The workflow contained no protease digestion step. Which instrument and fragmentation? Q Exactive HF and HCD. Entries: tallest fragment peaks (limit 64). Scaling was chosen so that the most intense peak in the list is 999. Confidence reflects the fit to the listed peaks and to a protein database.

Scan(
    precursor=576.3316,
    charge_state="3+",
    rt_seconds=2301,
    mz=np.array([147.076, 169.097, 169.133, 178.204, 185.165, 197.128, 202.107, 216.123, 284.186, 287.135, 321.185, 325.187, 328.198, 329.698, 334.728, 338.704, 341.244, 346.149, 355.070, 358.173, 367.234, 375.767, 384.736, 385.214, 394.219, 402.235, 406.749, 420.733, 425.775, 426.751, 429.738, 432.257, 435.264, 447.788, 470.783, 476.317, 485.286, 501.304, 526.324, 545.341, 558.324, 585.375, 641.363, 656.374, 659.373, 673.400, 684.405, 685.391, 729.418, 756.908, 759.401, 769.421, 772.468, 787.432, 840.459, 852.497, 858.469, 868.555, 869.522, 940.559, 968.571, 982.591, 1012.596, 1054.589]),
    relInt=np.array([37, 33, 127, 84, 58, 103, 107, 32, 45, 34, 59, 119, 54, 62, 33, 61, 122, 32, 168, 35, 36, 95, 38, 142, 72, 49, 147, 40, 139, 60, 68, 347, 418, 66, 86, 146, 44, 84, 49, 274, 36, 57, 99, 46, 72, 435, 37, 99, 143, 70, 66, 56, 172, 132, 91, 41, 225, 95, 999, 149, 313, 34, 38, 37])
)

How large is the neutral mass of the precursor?
Taking the proton mass 1.00728 off the m/z and then multiplying by 3 gives 1725.973 Da.

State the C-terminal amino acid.
Arginine, written R.

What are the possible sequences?
SSKVVGTQAPVQLGSLR, 99%

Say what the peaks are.
y4: 432.257
y5: 545.341
y6: 673.400
y7: 772.468
y8: 869.522
y8^2: 435.264
y9: 940.559
y9^2: 470.783
b4: 402.235
b5: 501.304
b6: 558.324
b7: 659.373
b8: 787.432
b8^2: 394.219
b9: 858.469
b9^2: 429.738
b11: 1054.589
y6-NH3: 656.374
y6-H2O^2: 328.198
y8-NH3: 852.497
y8-NH3^2: 426.751
b7-H2O: 641.363
b7-H2O^2: 321.185
b8-H2O: 769.421
b9-H2O: 840.459
b9-H2O^2: 420.733
a2: 147.076
int(AP): 169.097
int(PV-CO): 169.133
int(PV): 197.128
int(GTQ): 287.135
int(PVQ): 325.187
int(GTQA): 358.173

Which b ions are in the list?
b4, b5, b6, b7, b8, b9 and b11.

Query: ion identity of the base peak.
m/z 869.522: y8, the last 8 residues (PVQLGSLR), charge 1+.

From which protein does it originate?
NAD-dependent epimerase/dehydratase domain-containing protein (LOC112281831, A9T619), residues 354 to 370 (not unique: other genes encoding it, 1).

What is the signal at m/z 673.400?
The signal at m/z 673.400 is annotated y6: the last 6 residues (QLGSLR), charge 1+.